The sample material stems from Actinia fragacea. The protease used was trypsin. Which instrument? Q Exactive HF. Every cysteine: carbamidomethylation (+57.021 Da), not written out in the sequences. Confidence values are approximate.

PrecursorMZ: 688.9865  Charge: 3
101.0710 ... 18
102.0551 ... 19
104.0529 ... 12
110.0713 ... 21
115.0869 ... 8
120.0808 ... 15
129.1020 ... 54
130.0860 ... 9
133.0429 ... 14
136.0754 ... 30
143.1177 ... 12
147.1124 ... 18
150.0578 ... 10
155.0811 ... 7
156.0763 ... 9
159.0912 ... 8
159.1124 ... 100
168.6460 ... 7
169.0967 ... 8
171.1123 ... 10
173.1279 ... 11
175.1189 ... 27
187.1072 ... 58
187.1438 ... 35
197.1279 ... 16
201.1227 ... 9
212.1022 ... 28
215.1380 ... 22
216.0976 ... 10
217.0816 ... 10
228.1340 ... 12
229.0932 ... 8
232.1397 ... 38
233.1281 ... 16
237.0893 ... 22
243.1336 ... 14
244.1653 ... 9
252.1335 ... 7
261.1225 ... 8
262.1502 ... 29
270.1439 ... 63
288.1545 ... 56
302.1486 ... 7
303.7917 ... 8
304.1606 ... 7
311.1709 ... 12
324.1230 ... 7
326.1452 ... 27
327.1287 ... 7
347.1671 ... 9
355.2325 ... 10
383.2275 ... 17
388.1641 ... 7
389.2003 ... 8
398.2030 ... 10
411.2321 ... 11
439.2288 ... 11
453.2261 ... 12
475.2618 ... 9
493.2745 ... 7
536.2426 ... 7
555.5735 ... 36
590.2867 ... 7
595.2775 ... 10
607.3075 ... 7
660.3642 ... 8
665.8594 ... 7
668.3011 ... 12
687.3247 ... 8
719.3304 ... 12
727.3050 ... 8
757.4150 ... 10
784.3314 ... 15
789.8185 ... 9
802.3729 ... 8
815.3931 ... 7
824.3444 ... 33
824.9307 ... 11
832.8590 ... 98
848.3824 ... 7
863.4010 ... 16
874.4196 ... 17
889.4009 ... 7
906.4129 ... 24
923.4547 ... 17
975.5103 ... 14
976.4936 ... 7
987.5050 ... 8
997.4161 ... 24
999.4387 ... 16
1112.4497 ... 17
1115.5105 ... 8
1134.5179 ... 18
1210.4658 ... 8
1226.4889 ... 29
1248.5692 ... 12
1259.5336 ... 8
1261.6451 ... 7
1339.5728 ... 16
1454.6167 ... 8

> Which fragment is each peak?
175.1189 y1, 232.1397 y2, 347.1671 y3, 475.2618 y4, 590.2867 y5, 719.3304 y6, 997.4161 y8, 1112.4497 y9, 1226.4889 y10, 1339.5728 y11, 727.3050 y12++, 784.3314 y13++, 832.8590 y14++, 889.4009 y15++, 187.1072 b2, 288.1545 b3, 824.3444 y14-NH3++, 169.0967 b2-H2O, 270.1439 b3-H2O, 383.2275 b4-H2O, 159.1124 a2, 173.1279 internal VT-CO, 187.1438 internal TL-CO, 197.1279 internal TL-H2O, 201.1227 internal VT, 212.1022 internal PN, 215.1380 internal TL, 228.1340 internal NL, 229.0932 internal NN, 326.1452 internal PNN, 439.2288 internal LPNN, 668.3011 internal PNNLND, 102.0551 Imm-E, 136.0754 Imm-Y

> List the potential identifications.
{"SVTLPNNLNDYDEDKDGR": 0.99}

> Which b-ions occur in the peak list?
b2 and b3.

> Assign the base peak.
The peak at m/z 159.1124 belongs to a2, i.e. the first 2 residues (SV), charge 1+, minus CO.

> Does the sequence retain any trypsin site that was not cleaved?
The missed-cleavage count is 1, with no cut after K15.

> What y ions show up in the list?
y1, y2, y3, y4, y5, y6, y8, y9, y10, y11, y12, y13, y14 and y15.